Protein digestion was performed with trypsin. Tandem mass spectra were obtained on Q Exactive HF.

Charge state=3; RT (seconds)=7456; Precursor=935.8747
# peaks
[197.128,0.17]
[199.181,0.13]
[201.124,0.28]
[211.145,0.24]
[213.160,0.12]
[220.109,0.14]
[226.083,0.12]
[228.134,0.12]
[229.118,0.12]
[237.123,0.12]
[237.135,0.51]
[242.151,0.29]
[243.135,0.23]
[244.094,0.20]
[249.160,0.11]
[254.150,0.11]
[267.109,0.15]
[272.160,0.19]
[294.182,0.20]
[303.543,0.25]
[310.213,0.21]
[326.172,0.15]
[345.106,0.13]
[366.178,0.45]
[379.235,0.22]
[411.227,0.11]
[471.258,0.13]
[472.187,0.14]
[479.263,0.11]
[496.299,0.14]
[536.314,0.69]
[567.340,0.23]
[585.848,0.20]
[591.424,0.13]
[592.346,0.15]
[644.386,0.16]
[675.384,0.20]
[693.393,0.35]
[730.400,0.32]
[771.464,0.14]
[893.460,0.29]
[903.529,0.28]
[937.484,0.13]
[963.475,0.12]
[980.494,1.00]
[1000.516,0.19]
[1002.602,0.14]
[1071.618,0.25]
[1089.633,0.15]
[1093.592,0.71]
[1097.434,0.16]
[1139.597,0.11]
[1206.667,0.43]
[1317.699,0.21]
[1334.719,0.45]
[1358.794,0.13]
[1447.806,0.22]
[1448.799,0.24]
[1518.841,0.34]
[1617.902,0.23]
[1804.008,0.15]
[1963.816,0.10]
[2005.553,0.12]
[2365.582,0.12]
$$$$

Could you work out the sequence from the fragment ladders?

The precursor ion (m/z 935.8747, charge 3+) has a neutral mass of 2804.602 Da.

y ladder from the C-terminus, baseline water + proton = 19.018:
y? 496.299: +477.281 = an unresolved gap
y? 567.340: +71.041 = A
y? 730.400: +163.060 = Y
y? 893.460: +163.060 = Y
y? 980.494: +87.034 = S
y? 1093.592: +113.098 = L/I
y? 1206.667: +113.075 = L/I
y? 1334.719: +128.052 = Q
y? 1447.806: +113.087 = L/I
y? 1518.841: +71.035 = A
y? 1617.902: +99.061 = V
y? 1804.008: +186.106 = a gap, perhaps S + V
The last y ion falls 1001.60 short of MH+, which corresponds to an unresolved gap

b ions read from the N-terminal end; the starting point is a proton (1.007):
b2 237.135: +236.128 = a gap, perhaps H + V
b3 366.178: +129.043 = E
b4 479.263: +113.085 = L/I
b5 592.346: +113.083 = L/I
b6 693.393: +101.047 = T
b8 903.529: +210.136 = a gap, perhaps L/I + P
b9 1002.602: +99.073 = V
b10 1089.633: +87.031 = S
b? 1358.794: +269.161 = an unresolved gap

Across the two ladders, b 1089.633 to the complement of y 1617.902: 99.08 = V

These steps get as far as {236.128}ELLT{210.136}VSVVALQLLSYYA{477.281}, leaving the gaps open. Mass does not tell L from I, so L stands for either.

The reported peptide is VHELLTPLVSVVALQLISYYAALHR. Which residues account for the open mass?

- VH: calculated 236.127, observed 236.128
- PL: calculated 210.137, observed 210.136
- ALHR: calculated 477.281, observed 477.281
Whole peptide: calculated 2804.595 Da, measured 2804.602.

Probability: 99%
Fragment assignments:
496.299  y4
567.340  y5
730.400  y6
893.460  y7
980.494  y8
1093.592  y9
1206.667  y10
1334.719  y11
1447.806  y12
1518.841  y13
1617.902  y14
1804.008  y16
237.135  b2
366.178  b3
479.263  b4
592.346  b5
693.393  b6
903.529  b8
1002.602  b9
1089.633  b10
644.386  b12(2+)
1358.794  b13
963.475  y8-17
1317.699  y11-17
675.384  b6-18
1071.618  b10-18
536.314  b10-18(2+)
585.848  b11-18(2+)
201.124  IS internal
211.145  PL internal
213.160  LV internal
242.151  LQ internal
243.135  EL internal
267.109  HE internal
310.213  PLV internal
1448.799  y12 iso1